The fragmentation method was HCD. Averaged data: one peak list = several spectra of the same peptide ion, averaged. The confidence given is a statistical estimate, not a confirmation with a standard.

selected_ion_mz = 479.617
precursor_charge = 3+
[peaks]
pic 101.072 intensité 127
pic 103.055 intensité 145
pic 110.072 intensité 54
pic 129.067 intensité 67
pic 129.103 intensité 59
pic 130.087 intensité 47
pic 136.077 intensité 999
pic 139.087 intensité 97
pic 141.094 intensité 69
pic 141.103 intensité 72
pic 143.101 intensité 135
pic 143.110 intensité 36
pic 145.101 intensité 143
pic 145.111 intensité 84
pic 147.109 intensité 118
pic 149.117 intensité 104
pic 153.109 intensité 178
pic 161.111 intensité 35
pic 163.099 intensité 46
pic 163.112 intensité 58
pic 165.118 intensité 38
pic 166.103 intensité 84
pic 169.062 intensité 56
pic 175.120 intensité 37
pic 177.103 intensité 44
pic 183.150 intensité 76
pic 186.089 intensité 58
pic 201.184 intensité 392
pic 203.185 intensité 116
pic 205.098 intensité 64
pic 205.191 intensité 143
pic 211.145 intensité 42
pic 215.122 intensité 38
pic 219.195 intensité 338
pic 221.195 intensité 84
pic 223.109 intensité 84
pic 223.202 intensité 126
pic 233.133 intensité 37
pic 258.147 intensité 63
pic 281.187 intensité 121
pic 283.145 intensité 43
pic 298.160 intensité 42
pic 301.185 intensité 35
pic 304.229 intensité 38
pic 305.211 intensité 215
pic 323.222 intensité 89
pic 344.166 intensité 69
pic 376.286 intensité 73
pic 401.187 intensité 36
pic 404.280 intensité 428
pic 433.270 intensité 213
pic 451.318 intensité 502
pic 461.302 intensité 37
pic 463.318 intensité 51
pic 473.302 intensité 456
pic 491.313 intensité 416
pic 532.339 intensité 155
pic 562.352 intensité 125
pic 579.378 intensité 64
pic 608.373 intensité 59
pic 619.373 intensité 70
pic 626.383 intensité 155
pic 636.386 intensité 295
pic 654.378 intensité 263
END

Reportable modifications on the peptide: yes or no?
Yes, this peptide has an iTRAQ 8-plex tag on the N-terminus and an iTRAQ 8-plex tag on K7.

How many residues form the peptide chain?
The peptide has 7 residues.

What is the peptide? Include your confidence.
[+304.2054]-VSYFGQK[+304.2054] (confidence 0.99)

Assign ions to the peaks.
101.072 → immonium Q
136.077 → immonium Y
177.103 → FG-CO internal
186.089 → GQ internal
205.098 → FG internal
305.211 → tag ion
376.286 → a(1)
404.280 → b(1)
451.318 → y(1)
463.318 → a(2)
473.302 → b(2)-H2O
491.313 → b(2)
562.352 → y(2)-NH3
579.378 → y(2)
619.373 → y(3)-NH3
626.383 → a(3)
654.378 → b(3)